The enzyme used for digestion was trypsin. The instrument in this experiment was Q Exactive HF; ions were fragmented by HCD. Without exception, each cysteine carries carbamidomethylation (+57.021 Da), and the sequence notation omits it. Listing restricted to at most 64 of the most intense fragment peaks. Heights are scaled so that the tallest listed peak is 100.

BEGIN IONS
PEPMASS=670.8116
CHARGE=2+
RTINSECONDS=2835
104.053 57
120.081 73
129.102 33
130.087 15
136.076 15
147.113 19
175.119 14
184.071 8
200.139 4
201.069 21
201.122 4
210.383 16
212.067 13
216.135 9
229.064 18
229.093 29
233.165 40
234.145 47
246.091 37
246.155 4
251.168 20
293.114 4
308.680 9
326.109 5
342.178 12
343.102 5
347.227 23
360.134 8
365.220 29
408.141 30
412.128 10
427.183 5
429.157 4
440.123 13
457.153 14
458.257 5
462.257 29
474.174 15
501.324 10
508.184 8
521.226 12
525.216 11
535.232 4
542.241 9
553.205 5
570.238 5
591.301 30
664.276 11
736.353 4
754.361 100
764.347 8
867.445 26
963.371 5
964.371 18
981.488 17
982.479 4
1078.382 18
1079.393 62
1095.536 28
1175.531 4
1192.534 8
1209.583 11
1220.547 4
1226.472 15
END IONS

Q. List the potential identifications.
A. MNNNIYEDISK
Certainty: 99%

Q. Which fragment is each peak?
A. 104.053 -> imm M, 129.102 -> y1-18, 130.087 -> y1-17, 136.076 -> imm Y, 147.113 -> y1, 201.122 -> int(IS), 216.135 -> y2-18, 229.064 -> b2-17, 229.093 -> int(NN), 234.145 -> y2, 246.091 -> b2, 293.114 -> int(YE), 342.178 -> int(NNI), 343.102 -> b3-17, 347.227 -> y3, 360.134 -> b3, 408.141 -> int(YED), 457.153 -> b4-17, 462.257 -> y4, 474.174 -> b4, 521.226 -> int(IYED), 570.238 -> b5-17, 591.301 -> y5, 736.353 -> y6-18, 754.361 -> y6, 867.445 -> y7, 981.488 -> y8, 1095.536 -> y9, 1192.534 -> y10-17, 1209.583 -> y10

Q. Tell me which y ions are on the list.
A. y1, y2, y3, y4, y5, y6, y7, y8, y9 and y10.

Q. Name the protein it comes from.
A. Stage IV sporulation protein A (spoIVA, Q182W3), residues 1 to 11.